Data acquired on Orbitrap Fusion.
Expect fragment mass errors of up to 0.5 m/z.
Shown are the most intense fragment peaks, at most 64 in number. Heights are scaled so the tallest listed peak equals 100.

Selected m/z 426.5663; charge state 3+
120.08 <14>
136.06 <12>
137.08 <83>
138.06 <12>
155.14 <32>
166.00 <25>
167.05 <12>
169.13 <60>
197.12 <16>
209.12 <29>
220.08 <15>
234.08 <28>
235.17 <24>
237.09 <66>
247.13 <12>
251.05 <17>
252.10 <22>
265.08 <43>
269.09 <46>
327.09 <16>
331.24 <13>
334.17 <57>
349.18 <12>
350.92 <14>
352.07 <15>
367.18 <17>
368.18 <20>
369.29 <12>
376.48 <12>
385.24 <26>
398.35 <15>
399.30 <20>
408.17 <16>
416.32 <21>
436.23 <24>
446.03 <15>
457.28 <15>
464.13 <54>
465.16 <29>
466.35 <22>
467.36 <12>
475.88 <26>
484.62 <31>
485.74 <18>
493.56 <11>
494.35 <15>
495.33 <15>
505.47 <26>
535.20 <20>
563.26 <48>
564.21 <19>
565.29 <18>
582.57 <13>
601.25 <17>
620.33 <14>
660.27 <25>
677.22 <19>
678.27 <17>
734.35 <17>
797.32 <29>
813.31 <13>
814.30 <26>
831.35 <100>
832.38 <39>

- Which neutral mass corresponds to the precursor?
  By the relation M = (m/z − 1.00728) × 3, M is 1276.677 Da.

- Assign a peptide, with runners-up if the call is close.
  IPVHPNDHVNK[Label:13C(6)15N(2)] [99%]

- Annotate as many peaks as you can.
  137.08 is y1-H2O, 155.14 is y1, 252.10 is y2-NH3, 269.09 is y2, 368.18 is y3, 416.32 is y7++, 484.62 is y8++, 505.47 is b9++ or y4, 620.33 is y5, 734.35 is y6, 831.35 is y7, 832.38 is y7 M+1

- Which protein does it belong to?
  Fumarate hydratase, mitochondrial (FH, P07954), residues 173 to 183.